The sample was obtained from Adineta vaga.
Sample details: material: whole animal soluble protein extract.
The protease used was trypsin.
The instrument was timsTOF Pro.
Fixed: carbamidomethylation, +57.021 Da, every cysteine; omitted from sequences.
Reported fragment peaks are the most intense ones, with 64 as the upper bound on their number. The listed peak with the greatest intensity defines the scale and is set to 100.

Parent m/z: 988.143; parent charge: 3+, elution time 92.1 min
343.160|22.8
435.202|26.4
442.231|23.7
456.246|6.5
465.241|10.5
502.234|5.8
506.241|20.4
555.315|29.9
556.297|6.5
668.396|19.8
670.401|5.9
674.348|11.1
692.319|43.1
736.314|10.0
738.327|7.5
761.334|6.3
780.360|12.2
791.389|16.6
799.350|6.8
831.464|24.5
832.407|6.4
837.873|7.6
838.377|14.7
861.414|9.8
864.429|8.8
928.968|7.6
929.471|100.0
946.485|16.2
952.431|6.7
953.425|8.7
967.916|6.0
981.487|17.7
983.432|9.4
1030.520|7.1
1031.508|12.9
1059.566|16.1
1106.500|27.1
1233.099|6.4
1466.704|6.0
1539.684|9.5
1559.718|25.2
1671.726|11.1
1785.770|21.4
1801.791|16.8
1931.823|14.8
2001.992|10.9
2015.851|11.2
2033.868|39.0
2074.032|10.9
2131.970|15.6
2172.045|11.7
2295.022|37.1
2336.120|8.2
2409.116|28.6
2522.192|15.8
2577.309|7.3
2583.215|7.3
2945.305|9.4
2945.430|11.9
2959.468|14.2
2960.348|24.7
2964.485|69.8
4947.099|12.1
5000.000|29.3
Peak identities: [(343.160, "b3"), (435.202, "y3"), (442.231, "b4"), (506.241, "y4"), (555.315, "b5"), (668.396, "b6"), (692.319, "y5"), (780.360, "y13++"), (791.389, "y6"), (831.464, "b7"), (837.873, "y14++"), (838.377, "y14++ iso1"), (929.471, "b8-NH3"), (946.485, "b8"), (952.431, "y16++"), (1059.566, "b9"), (1106.500, "y9"), (1559.718, "y13"), (1785.770, "y15-NH3"), (2131.970, "y18"), (2172.045, "b19"), (2295.022, "y19")]
Top hit: EVNVIIYDITQDPEQVDEAVWACQK, probability 0.98
Calculated mass: 2961.4066 Da
Matched intensity: 50%
Backbone bonds with an ion: 14 of 24
Residues the ladder does not order: E1-N3, T10-Q11, P13-V16, D17-A19, C23-K25
Likely also present: YDIWHFNAESIYMDFTPASPSESVR, charge 3, m/z 988.12; its peaks: y6 674.348, y10 1030.520, b12 1539.684, b16 2033.868